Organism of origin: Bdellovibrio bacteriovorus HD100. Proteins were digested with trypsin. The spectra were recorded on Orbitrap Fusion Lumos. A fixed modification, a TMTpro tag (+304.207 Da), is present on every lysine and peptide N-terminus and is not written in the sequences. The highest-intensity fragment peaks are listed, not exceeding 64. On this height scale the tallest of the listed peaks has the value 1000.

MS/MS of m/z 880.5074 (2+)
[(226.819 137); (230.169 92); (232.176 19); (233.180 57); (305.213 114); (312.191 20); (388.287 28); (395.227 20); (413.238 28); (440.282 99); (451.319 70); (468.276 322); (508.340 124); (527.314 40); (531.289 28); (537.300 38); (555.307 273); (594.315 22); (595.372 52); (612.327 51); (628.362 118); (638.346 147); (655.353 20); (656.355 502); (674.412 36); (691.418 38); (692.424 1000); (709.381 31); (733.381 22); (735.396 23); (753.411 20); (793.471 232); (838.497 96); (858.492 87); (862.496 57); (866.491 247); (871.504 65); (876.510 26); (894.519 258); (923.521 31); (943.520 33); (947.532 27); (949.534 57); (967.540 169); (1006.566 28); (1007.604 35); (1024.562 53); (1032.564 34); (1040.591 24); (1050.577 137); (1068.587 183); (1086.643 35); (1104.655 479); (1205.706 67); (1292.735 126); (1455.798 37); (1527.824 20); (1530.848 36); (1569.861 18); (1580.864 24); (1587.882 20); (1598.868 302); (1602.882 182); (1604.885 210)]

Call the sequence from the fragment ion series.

Precursor m/z 880.5074, charge 2+, neutral mass 1759.000 Da.

y-ion ladder, read starting at the C-terminus, from H2O plus a proton (19.018):
y1 451.319: +432.301 = K(+304.21)
y2 508.340: +57.021 = G
y3 595.372: +87.032 = S
y4 692.424: +97.052 = P
y5 793.471: +101.047 = T
y6 894.519: +101.048 = T
y7 1007.604: +113.085 = L/I
y8 1104.655: +97.051 = P
y9 1205.706: +101.051 = T
y10 1292.735: +87.029 = S
From the final y ion to the whole peptide (MH+): 467.27 = Y with the terminal +304.21

Here is the b series, read from the N-terminus and starting from a proton (1.007):
b1 468.276: +467.269 = Y with the terminal +304.21
b2 555.307: +87.031 = S
b3 656.355: +101.048 = T
b4 753.411: +97.056 = P
b5 866.491: +113.080 = L/I
b6 967.540: +101.049 = T
b7 1068.587: +101.047 = T

Match: YSTPITTPSGK, calculated mass 1759.001 Da. The masses do not tell L from I, so that choice is not read from the ladders.

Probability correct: 0.99
Annotated peaks: 305.213 tag ion | 312.191 int(TPI) | 413.238 int(TPIT) | 440.282 a1 | 451.319 y1 | 468.276 b1 | 508.340 y2 | 527.314 a2 | 537.300 b2-18 | 555.307 b2 | 595.372 y3 | 628.362 a3 | 638.346 b3-18 | 656.355 b3 | 674.412 y4-18 | 692.424 y4 | 735.396 b4-18 | 753.411 b4 | 793.471 y5 | 838.497 a5 | 866.491 b5 | 871.504 precursor-18(2+) | 876.510 y6-18 | 894.519 y6 | 949.534 b6-18 | 967.540 b6 | 1007.604 y7 | 1040.591 a7 | 1050.577 b7-18 | 1068.587 b7 | 1086.643 y8-18 | 1104.655 y8 | 1205.706 y9 | 1292.735 y10